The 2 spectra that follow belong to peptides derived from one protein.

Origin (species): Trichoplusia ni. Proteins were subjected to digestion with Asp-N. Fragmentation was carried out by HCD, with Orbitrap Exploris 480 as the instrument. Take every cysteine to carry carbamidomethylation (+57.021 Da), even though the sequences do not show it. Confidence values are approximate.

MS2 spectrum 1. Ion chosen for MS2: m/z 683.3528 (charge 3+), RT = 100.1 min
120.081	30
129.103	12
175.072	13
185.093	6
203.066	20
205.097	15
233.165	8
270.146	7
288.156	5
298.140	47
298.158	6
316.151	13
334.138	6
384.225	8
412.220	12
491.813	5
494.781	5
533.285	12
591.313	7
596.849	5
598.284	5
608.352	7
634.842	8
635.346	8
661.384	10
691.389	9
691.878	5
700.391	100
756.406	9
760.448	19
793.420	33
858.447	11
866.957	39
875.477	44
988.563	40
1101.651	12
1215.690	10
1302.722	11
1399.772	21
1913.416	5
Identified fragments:
700.391,y(12)++
298.140,b(3)-H2O
875.477,y(7)
988.563,y(8)
866.957,y(15)++
793.420,y(14)++
120.081,immonium F
1399.772,y(12)
203.066,b(2)
760.448,y(6)
205.097,internal FG
175.072,a(2)
316.151,b(3)
533.285,y(4)
412.220,internal PSNL
1101.651,y(9)
1302.722,y(11)
858.447,y(7)-NH3
661.384,y(5)
1215.690,y(10)
691.389,y(12)-H2O++
756.406,y(13)-NH3++
608.352,y(10)++
185.093,internal PS
334.138,internal FGE
494.781,y(8)++
288.156,a(3)
691.878,y(12)-NH3++
Candidate: DSIFGEPSNLIDVKRNML
Conf.: near certain

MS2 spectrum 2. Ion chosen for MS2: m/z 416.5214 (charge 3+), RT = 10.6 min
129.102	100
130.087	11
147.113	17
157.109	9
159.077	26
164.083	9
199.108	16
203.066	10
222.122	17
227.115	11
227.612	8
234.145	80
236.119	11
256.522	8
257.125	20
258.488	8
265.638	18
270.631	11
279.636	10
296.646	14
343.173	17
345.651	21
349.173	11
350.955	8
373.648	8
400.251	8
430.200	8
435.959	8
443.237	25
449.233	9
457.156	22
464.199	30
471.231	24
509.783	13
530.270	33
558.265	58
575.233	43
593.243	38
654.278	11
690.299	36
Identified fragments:
129.102,y(1)-H2O
234.145,y(2)
558.265,b(5)
575.233,y(5)-H2O
593.243,y(5)
690.299,y(6)
530.270,a(5)
464.199,y(4)
159.077,a(2)
443.237,a(4)
471.231,b(4)
457.156,internal PEDD
345.651,y(6)++
147.113,y(1)
343.173,b(3)
349.173,y(3)
130.087,y(1)-NH3
270.631,b(5)-H2O++
236.119,b(4)++
227.115,b(4)-H2O++
203.066,internal DS
279.636,b(5)++
Candidate: DARQSPEDDSK
Conf.: near certain

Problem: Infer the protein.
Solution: AT-rich interactive domain-containing protein 4A isoform X2 (LOC113504862, A0A7E5WQX1).